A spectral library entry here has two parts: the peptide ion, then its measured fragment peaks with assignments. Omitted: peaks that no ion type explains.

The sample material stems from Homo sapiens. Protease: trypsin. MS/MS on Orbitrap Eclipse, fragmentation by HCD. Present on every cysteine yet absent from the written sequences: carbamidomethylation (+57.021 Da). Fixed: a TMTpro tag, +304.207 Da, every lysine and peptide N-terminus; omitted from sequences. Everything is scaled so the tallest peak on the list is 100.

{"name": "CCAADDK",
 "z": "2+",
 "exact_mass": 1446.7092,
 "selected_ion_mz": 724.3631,
 "mz_array": [305.21, 437.25, 451.32, 465.24, 566.35, 597.28, 625.28, 668.32, 681.37, 696.31, 752.41, 767.35, 823.45, 882.38, 983.48, 997.40],
 "intensity_array": [54, 27, 100, 54, 75, 31, 45, 26, 39, 59, 36, 42, 22, 82, 27, 83],
 "annotation": ["cleaved tag", "a1", "y1", "b1", "y2", "a2", "b2", "a3", "y3", "b3", "y4", "b4", "y5", "b5", "y6", "b6"]}
Estimated confidence: firm

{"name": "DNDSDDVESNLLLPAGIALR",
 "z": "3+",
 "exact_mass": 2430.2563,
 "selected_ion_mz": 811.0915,
 "mz_array": [169.10, 175.12, 202.08, 226.12, 305.21, 339.20, 410.24, 420.24, 534.28, 649.31, 697.43, 736.34, 851.37, 923.60, 966.39, 1065.46, 1194.50],
 "intensity_array": [8, 17, 8, 15, 14, 11, 11, 11, 9, 25, 81, 10, 15, 39, 100, 22, 11],
 "annotation": ["int(PA)", "y1", "int(SN)", "int(PAG)", "cleaved tag", "int(LPAG)", "int(PAGIA)", "b1", "b2", "b3", "y7", "b4", "b5", "y9", "b6", "b7", "b8"]}
Estimated confidence: firm